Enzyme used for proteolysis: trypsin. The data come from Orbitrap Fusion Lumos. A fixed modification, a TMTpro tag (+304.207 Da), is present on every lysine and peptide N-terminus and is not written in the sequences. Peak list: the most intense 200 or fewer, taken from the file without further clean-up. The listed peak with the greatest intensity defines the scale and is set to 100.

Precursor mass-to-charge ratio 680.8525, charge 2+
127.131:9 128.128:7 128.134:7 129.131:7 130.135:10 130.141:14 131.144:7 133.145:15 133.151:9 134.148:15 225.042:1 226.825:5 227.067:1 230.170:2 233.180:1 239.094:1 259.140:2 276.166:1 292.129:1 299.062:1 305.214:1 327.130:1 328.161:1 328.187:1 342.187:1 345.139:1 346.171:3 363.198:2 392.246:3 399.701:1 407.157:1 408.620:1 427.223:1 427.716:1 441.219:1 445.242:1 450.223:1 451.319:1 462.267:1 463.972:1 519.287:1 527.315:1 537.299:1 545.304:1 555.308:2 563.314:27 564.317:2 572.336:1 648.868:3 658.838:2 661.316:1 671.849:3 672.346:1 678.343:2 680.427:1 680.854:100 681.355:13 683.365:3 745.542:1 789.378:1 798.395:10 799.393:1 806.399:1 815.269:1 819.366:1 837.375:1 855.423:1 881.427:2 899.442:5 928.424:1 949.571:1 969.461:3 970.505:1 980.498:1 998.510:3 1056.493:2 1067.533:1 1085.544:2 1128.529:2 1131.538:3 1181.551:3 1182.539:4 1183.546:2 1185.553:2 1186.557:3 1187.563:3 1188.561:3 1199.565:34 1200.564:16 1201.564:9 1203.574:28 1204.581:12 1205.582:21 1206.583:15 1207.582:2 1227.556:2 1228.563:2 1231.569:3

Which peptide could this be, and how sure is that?
1. SYQDTVSTR (firm)

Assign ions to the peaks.
127.131: reporter ion, 128.128: reporter ion, 128.134: reporter ion, 129.131: reporter ion, 130.135: reporter ion, 130.141: reporter ion, 131.144: reporter ion, 133.145: reporter ion, 133.151: reporter ion, 134.148: reporter ion, 259.140: y2-NH3+, 276.166: y2+, 305.214: whole tag, 327.130: QDT-H2O internal, 345.139: QDT internal, 346.171: y3-NH3+, 363.198: y3+, 392.246: b1+, 407.157: YQD internal, 445.242: y4-NH3+, 462.267: y4+, 527.315: a2+, 537.299: b2-H2O+, 545.304: y5-H2O+, 555.308: b2+, 563.314: y5+, 564.317: y5+ isotope, 661.316: y6-NH3+, 671.849: precursor-H2O++, 672.346: precursor-H2O++ isotope, 678.343: y6+, 680.854: precursor++, 681.355: precursor++ isotope, 683.365: b3+, 789.378: y7-NH3+, 798.395: b4+, 799.393: b4+ isotope, 806.399: y7+, 881.427: b5-H2O+, 899.442: b5+, 969.461: y8+, 980.498: b6-H2O+, 998.510: b6+, 1067.533: b7-H2O+, 1085.544: b7+